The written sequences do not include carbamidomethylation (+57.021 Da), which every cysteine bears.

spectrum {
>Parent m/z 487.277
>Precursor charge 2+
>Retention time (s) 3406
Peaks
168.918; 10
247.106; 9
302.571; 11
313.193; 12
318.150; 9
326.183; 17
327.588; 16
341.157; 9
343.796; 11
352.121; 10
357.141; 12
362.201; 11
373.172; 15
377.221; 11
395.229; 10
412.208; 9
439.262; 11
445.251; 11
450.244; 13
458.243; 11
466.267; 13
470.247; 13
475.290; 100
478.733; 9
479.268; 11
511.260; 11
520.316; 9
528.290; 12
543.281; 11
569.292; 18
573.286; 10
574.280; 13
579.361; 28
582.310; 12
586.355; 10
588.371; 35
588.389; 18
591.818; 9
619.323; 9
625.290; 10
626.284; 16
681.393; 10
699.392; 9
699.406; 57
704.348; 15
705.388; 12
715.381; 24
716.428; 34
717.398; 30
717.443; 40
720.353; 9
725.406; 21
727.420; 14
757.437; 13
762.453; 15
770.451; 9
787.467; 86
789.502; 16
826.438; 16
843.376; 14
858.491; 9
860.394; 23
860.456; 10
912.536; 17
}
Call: WAQILGASK
How sure: 99%
Modifications: none; Elemental formula: C45H72N12O12; Bond coverage: 5 of 8; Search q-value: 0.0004; Protein: Zinc-type alcohol dehydrogenase-like protein C1198.01 (SPBC1198.01, Q9P6I8); Position in protein: 240-248; Neutral mass: 972.539 Da
Interpreted peaks: 475.290 (y5); 787.467 (y8); 699.406 (y7-NH3); 588.371 (y6); 716.428 (y7); 362.201 (y4)

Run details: The sample was sourced from Schizosaccharomyces pombe 927. The sample: material: mitochondria; extract: anti-cMyc immunoprecipitate. Proteins were cut into peptides with trypsin. Mass spectrometer: timsTOF Pro.